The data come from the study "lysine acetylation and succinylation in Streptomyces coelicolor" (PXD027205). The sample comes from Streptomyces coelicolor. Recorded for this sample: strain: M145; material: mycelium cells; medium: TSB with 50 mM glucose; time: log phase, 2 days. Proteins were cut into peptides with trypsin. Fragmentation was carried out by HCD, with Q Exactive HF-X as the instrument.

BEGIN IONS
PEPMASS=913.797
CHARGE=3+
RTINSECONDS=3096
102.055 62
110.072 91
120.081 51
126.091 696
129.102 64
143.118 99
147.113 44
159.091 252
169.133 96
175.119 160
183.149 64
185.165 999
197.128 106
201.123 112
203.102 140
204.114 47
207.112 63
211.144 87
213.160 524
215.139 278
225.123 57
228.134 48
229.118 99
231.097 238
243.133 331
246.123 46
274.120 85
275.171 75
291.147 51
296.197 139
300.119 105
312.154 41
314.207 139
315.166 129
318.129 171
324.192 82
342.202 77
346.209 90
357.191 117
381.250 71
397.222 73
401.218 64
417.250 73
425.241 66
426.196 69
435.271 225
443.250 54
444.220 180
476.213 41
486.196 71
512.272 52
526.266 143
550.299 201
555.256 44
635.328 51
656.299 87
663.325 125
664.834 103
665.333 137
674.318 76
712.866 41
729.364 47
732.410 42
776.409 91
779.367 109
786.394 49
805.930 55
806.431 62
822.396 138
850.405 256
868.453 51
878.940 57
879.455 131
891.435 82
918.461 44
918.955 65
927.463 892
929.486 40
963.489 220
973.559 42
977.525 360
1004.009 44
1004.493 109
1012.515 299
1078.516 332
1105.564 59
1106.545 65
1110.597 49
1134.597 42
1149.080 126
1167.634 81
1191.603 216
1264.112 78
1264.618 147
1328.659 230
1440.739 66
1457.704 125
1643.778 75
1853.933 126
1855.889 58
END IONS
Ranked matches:
- LVTESWK[Acetyl]PLWEHLDIANDDFIR, 0.99
Molecular formula: C127H187N31O37 | Theoretical neutral mass: 2738.3704 Da | Intensity explained: 72% | Bond coverage: 18 of 21 | Protein match: Methionine--tRNA ligase (metG, Q9F2I9) | Protein's organism: Streptomyces coelicolor | Stretches of unproven order: L1-V2, N17-D18, F20-I21
Assignments: 175.119 = y1, 435.271 = y3, 550.299 = y4, 779.367 = y6, 850.405 = y7, 963.489 = y8, 1078.516 = y9, 1191.603 = y10, 1328.659 = y11, 664.834 = y11++, 1457.704 = y12, 1643.778 = y13, 822.396 = y13++, 878.940 = y14++, 1853.933 = y15, 927.463 = y15++, 1012.515 = y16++, 1105.564 = y17++, 1149.080 = y18++, 1264.112 = y20++, 213.160 = b2, 314.207 = b3, 443.250 = b4, 918.461 = y15-H2O++, 918.955 = y15-NH3++, 1004.009 = y16-NH3++, 296.197 = b3-H2O, 425.241 = b4-H2O, 512.272 = b5-H2O, 868.453 = b7-H2O, 185.165 = a2, 183.149 = int PL-CO, 201.123 = int VT, 203.102 = int TE-CO, 211.144 = int PL, 229.118 = int LD, 231.097 = int TE, 246.123 = int SW-CO, 274.120 = int SW, 300.119 = int TES-H2O, 318.129 = int TES, 342.202 = int LDI, 357.191 = int WK[Acetyl], 381.250 = int K[Acetyl]PL, 397.222 = int PLW, 526.266 = int PLWE, 663.325 = int PLWEH, 776.409 = int PLWEHL, 102.055 = E immonium, 110.072 = H immonium, 120.081 = F immonium, 126.091 = K(ac)-NH3 immonium, 143.118 = K(ac) immonium, 159.091 = W immonium, 665.333 = y11++ isotope, 1264.618 = y20++ isotope